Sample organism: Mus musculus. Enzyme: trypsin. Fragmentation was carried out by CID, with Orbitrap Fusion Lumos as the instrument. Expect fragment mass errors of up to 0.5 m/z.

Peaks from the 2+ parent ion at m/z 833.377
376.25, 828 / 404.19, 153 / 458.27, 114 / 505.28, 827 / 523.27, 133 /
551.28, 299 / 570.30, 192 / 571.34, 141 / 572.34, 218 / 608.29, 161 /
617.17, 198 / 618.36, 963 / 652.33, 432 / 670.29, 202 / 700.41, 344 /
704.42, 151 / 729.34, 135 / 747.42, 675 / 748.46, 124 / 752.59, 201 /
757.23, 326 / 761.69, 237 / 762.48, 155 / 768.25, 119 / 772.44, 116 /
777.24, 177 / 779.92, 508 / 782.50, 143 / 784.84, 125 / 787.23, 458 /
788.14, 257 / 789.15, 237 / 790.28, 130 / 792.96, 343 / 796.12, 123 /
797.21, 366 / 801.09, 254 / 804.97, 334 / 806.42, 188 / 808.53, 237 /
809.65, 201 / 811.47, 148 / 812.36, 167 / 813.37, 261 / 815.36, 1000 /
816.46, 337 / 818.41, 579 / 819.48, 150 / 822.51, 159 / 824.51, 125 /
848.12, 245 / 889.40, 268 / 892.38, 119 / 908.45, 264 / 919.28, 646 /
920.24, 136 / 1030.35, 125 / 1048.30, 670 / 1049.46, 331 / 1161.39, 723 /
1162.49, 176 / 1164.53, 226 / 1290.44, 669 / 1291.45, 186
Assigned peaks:
  376.25 y1 +K(+229.16)
  505.28 y2 +E
  618.36 y3 +L
  747.42 y4 +E
  818.41 y5 +A
  889.40 y6 +A
  1164.53 y8 +DC(+57.02)
  704.42 y10++ +DQ
  617.17 b5
  777.24 b6 +C(+57.02)
  848.12 b7 +A
  919.28 b8 +A
  1048.30 b9 +E
  1161.39 b10 +L
  1290.44 b11 +E
  1030.35 b9-H2O
  824.51 precursor-H2O++
  748.46 y4 13C
  819.48 y5 13C
  920.24 b8 13C
  1162.49 b10 13C
  1291.45 b11 13C
Peptide call: (+42.01)-TDDQDC(+57.02)AAELEK(+229.16)
How sure: confident, 99%
PTMs: acetylation on the N-terminus, carbamidomethylation on C6 and a TMT 6/10/11-plex tag on K12 | Calculated mass: 1664.7402 Da | Share of listed intensity explained: 46% | Protein match: Caspase-7 (Casp7, P97864) | Protein positions: 2-13 | Species: Mus musculus